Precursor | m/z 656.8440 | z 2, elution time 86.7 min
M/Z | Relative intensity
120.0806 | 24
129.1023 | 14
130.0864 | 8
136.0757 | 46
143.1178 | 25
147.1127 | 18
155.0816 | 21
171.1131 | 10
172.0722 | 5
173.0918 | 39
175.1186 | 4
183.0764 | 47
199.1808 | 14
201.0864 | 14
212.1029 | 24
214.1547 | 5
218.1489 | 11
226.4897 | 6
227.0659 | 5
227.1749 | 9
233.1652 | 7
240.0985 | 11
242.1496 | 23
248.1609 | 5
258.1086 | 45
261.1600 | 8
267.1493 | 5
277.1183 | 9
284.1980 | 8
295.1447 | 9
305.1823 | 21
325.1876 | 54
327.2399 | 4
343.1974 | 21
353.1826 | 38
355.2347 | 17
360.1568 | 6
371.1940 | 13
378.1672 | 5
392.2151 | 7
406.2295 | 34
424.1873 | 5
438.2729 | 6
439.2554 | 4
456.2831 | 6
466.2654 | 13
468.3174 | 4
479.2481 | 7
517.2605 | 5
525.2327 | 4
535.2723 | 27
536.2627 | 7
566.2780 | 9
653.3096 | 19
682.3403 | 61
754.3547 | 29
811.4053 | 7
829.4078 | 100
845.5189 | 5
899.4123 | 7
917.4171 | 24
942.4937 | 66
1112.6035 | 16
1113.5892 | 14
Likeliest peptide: EAGLLFFETSAK, 99%
PTMs: none; Theoretical neutral mass: 1311.6711 Da; Error: +1.8 ppm; Share of listed intensity explained: 68%; Backbone bonds with an ion: 10 of 11; Precursor neutral mass: 1311.673 Da; Residues whose order the peaks leave open: E1-A2
Interpreted peaks: Imm-F at 120.0806 | y1-H2O at 129.1023 | y1-NH3 at 130.0864 | int. GL-CO at 143.1178 | y1 at 147.1127 | int. GL at 171.1131 | a2 at 173.0918 | b2-H2O at 183.0764 | b2 at 201.0864 | y2 at 218.1489 | int. LF-CO at 233.1652 | b3-H2O at 240.0985 | int. AGL at 242.1496 | b3 at 258.1086 | int. LF at 261.1600 | int. FF-CO at 267.1493 | int. FE at 277.1183 | int. GLL at 284.1980 | int. FF at 295.1447 | y3 at 305.1823 | a4 at 343.1974 | b4-H2O at 353.1826 | int. FET-H2O at 360.1568 | b4 at 371.1940 | int. FET at 378.1672 | y4 at 406.2295 | int. FFE at 424.1873 | b5-H2O at 466.2654 | y5-H2O at 517.2605 | int. FFET at 525.2327 | y5 at 535.2723 | y6 at 682.3403 | y7-H2O at 811.4053 | y7 at 829.4078 | y8 at 942.4937 | y10 at 1112.6035
Apparently also in the isolation window: LLQLAGIEDVYTSSSGSTK/3 at m/z 657.01, with b2 at 227.1749 | y2 at 248.1609 | b3 at 355.2347 | y4 at 392.2151 | b4 at 468.3174 | y5 at 479.2481 | y6 at 566.2780 | y7 at 653.3096 | y8 at 754.3547 | y9 at 917.4171

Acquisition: Material from Sporothrix sp. was analysed. Extracellular vesicles were isolated from two sporotrichosis agents, Sporothrix brasiliensis and Sporothrix schenckii, grown on solid medium, and their protein cargo was characterised by label-free proteomics to find shared and species-specific components. Three biological replicates per species were run, mostly in technical duplicate. The digestion used trypsin. For these measurements the instrument was Orbitrap Exploris 480 and fragmentation was done by HCD.